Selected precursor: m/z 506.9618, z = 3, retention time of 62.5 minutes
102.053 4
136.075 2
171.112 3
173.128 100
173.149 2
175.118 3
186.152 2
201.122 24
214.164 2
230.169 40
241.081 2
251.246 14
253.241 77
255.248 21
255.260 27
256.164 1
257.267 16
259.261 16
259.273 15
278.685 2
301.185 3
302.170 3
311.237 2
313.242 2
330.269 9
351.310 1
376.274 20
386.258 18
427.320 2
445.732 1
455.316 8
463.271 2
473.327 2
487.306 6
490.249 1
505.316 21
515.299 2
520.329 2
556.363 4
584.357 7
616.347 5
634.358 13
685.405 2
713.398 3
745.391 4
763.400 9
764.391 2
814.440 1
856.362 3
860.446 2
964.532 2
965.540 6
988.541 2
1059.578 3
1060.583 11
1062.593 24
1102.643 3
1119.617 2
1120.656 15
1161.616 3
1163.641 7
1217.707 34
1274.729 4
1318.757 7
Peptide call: SITPK(+229.16)EEEK(+229.16) 99%
Mods: a TMT 6/10/11-plex tag on K5 and a TMT 6/10/11-plex tag on K9
Theoretical neutral mass: 1517.8707 Da
Precursor mass error: -4.7 ppm
Backbone bonds with an ion: 7 of 8
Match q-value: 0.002
Observed mass: 1517.864 Da
Residues the ladder does not order: S1-I2
Labelled peaks: imm. E (102.05) | a2 (173.13) | b2 (201.12) | tag ion (230.17) | b3 (302.17) | y1 (376.27) | int PK(+229.16)-CO (427.32) | int PK(+229.16) (455.32) | y2-H2O (487.31) | y2 (505.32) | int TPK(+229.16) (556.36) | int PK(+229.16)E (584.36) | y3-H2O (616.35) | y3 (634.36) | int TPK(+229.16)E (685.41) | int PK(+229.16)EE (713.40) | y4-H2O (745.39) | y4 (763.40) | y5-H2O (1102.64) | y5 (1120.66) | y6 (1217.71) | y7 (1318.76)

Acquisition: The biological source of the sample is Mytilus galloprovincialis. The peptides come from proteins digested with trypsin. The mass spectrometer used for acquisition was LTQ Orbitrap Elite.